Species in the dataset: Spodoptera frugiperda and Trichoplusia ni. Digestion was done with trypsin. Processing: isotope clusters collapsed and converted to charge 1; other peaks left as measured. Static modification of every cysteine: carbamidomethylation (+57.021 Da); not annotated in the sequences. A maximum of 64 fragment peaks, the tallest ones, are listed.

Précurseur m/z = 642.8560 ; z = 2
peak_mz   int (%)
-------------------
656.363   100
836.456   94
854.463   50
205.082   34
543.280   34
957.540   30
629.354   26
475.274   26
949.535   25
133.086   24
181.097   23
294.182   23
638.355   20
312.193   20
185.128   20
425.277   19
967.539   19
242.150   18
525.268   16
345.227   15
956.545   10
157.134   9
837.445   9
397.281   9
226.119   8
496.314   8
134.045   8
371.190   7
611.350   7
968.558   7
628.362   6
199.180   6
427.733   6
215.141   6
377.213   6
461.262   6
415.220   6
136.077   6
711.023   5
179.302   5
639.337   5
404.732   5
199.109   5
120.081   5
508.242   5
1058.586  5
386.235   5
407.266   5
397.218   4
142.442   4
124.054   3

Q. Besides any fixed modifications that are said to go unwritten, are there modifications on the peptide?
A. No modification to report.

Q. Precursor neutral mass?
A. It is 1283.697 Da, since (m/z − 1.00728) × 2 gives that value.

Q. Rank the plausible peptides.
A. IQETALPTLLAD (very strong)

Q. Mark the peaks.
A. 134.045 [y(1)]; 157.134 [int. AL-CO]; 181.097 [int. PT-H2O]; 185.128 [int. AL]; 199.109 [int. PT]; 205.082 [y(2)]; 215.141 [int. TL]; 242.150 [b(2)]; 294.182 [int. LPT-H2O]; 312.193 [int. LPT]; 371.190 [b(3)]; 415.220 [int. ETAL]; 425.277 [int. LPTL]; 496.314 [int. PTLLA]; 525.268 [b(5)-H2O]; 543.280 [b(5)]; 611.350 [y(6)-H2O]; 629.354 [y(6)]; 638.355 [b(6)-H2O]; 639.337 [b(6)-NH3]; 656.363 [b(6)]; 836.456 [b(8)-H2O]; 837.445 [b(8)-NH3]; 854.463 [b(8)]; 949.535 [b(9)-H2O]; 967.539 [b(9)]

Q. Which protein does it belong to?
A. RNA helicase (LOC118263311, A0A2H1VLL7, Spodoptera frugiperda), residues 105 to 116 (other genes whose proteins hold it: 1).

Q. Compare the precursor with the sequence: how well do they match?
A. Against the calculated m/z of 642.8559, the error is +0.1 ppm.

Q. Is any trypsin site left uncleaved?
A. It has none.

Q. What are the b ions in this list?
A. b2, b3, b5, b6, b8 and b9.